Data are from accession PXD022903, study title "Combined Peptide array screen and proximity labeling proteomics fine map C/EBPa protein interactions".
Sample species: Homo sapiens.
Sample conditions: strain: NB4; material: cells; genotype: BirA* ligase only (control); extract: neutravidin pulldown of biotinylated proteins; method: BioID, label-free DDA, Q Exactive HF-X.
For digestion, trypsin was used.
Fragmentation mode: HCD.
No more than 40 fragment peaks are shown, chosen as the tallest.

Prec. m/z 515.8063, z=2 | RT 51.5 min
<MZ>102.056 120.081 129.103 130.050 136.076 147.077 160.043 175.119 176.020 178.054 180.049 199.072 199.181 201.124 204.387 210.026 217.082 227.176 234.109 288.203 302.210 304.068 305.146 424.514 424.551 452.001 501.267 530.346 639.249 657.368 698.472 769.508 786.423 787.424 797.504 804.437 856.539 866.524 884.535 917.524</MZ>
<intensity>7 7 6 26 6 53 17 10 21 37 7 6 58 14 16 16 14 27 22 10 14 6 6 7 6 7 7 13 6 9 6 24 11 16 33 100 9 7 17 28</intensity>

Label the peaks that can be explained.
804.44 (y7) | 199.18 (a2) | 147.08 (y1) | 797.50 (b7) | 917.52 (y8) | 227.18 (b2) | 130.05 (y1-NH3) | 769.51 (a7) | 234.11 (y2) | 884.54 (b8) | 217.08 (y2-NH3) | 530.35 (b4) | 786.42 (y7-H2O) | 856.54 (a8) | 657.37 (y6) | 866.52 (b8-H2O) | 501.27 (y5) | 120.08 (F immonium) | 305.15 (y3)

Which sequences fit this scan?
#1 ILFRPVASQ (confidence 0.99)